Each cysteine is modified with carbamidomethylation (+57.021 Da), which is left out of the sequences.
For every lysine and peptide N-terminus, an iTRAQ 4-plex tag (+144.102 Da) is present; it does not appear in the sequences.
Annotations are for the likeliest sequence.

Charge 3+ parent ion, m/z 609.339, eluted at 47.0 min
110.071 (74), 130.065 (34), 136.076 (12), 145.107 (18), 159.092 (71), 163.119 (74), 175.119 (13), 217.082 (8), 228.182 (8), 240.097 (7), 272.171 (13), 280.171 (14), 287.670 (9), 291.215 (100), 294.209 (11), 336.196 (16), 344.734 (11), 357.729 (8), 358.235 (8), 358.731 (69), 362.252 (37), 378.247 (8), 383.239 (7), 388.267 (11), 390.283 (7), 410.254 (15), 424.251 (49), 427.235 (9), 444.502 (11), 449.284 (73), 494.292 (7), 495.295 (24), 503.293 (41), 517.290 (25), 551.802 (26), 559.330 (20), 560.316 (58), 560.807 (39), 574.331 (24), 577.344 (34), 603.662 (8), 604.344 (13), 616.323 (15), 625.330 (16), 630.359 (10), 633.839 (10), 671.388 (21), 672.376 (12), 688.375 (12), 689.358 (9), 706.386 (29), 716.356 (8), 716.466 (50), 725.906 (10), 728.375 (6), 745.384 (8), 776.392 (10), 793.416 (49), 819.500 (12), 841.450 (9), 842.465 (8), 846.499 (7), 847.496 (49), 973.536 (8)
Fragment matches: 291.215 -> y(1) +K | 362.252 -> y(2) +A | 449.284 -> y(3) +S | 577.344 -> y(4) +Q | 706.386 -> y(5) +E | 793.416 -> y(6) +S | 294.209 -> b(3)++ +KLG | 358.731 -> b(4)++ +E | 847.496 -> b(5) +M | 424.251 -> b(5)++ | 517.290 -> b(6)++ +W | 560.807 -> b(7)++ +S | 625.330 -> b(8)++ +E | 689.358 -> b(9)++ +Q | 559.330 -> y(4)-H2O | 560.316 -> y(4)-NH3 | 280.171 -> y(4)-H2O++ | 688.375 -> y(5)-H2O | 776.392 -> y(6)-NH3 | 551.802 -> b(7)-H2O++ | 616.323 -> b(8)-H2O++ | 819.500 -> a(5) | 603.662 -> parent-NH3+++ | 217.082 -> internal SE | 159.092 -> imm W
Sequence: KLGEMWSEQSAK (prob. 0.90)
PTMs: only the fixed ones
Calculated mass: 1824.9769 Da
Explained intensity: 57%
Cleavages seen: 9 of 11
Organism: Homo sapiens
Observed mass: 1824.995 Da
Order not shown by the fragments: K1-G3

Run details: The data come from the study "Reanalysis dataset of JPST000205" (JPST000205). Sample from Homo sapiens. iTRAQ 4-plex labelled peptides from HCT116 clones, SCX fractionation, reversed-phase LC-MS/MS on LTQ Orbitrap Velos with HCD (and CID) fragmentation. Recorded for this sample: strain: HCT116; material: cells; health: colorectal cancer; itraq mix: metastatic clone (116, 117) vs non-metastatic parent clone (114, 115). Digestion protease: trypsin. The instrument in this experiment was LTQ Orbitrap Velos.